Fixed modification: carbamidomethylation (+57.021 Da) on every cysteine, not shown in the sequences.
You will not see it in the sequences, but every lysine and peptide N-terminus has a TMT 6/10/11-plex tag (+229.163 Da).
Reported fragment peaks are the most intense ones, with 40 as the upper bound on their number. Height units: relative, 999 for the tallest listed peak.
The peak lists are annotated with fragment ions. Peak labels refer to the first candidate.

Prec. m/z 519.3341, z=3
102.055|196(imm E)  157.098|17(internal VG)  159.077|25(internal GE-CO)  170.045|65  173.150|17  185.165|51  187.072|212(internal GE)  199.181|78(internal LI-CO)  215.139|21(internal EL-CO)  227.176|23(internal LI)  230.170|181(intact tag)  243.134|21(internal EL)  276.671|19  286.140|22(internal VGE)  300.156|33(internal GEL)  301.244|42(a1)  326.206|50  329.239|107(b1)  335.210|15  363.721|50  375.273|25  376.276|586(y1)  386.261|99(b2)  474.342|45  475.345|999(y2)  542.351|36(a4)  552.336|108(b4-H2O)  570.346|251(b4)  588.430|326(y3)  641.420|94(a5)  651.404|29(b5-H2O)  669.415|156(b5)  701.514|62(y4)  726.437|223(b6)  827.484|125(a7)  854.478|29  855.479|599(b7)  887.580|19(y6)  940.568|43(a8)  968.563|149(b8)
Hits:
  VGPSVGELIVK	99%
Modified residues: only the fixed ones; Chemical formula: C66[13C]8H128N14[15N]2O19; Calculated monoisotopic mass: 1554.9751 Da; Backbone bonds with an ion: 9 of 10; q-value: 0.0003; Stretches of unproven order: P3-S4

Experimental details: Sample: Oreochromis niloticus niloticus. Nile tilapia were infected with a virulent Streptococcus agalactiae strain (HN016) or its attenuated passage-derived strain (YM001), alongside uninfected controls, to study how the pathogen causes acute meningitis. Host tissues were analysed by TMT-labelled quantitative proteomics with high-pH peptide fractionation. The sample: fraction: 5. Protein digestion was performed with trypsin. MS instrument: Q Exactive | fragmentation: HCD.